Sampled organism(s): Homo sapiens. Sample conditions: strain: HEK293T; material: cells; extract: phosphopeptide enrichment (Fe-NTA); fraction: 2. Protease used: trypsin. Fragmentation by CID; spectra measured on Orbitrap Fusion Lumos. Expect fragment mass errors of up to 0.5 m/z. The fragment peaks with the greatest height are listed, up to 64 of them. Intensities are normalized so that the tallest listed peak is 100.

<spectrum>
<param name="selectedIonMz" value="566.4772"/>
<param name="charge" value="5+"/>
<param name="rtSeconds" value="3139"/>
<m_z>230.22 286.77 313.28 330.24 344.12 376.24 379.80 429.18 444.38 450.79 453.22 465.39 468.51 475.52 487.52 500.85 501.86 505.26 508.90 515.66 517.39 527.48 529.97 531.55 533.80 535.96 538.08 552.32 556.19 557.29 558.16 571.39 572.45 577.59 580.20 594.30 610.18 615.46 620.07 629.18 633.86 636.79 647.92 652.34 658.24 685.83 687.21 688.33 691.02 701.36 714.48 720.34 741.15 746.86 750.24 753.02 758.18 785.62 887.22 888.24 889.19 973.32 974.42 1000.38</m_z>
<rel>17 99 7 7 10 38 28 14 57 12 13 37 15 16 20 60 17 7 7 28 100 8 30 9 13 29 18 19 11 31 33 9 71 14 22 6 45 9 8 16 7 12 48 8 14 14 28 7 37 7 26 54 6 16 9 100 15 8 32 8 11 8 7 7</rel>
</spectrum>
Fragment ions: y3++ at 286.77, a2 at 330.24, y1 at 376.24, b3 at 429.18, y4++ at 465.39, y5++ at 529.97, b9-H2O++ at 556.19, b4 at 558.16, y3 at 572.45, y6++ at 594.30, y11+++ at 610.18, y12+++ at 647.92, b5 at 687.21, b5 isotope at 688.33, y13+++ at 691.02, b6 at 758.18, b7 at 887.22, b7 isotope at 888.24, b8 at 1000.38
Leading candidate: (+229.16)-GAAEEAELEDS(+79.97)DDEEK(+229.16)PVK(+229.16) 99%
Elemental formula: C108[13C]12H194N24[15N]3O48P; Precursor error: -4.4 ppm; Backbone bonds with an ion: 11 of 18; Source protein: Tuftelin-interacting protein 11 (TFIP11, Q9UBB9); Species: Homo sapiens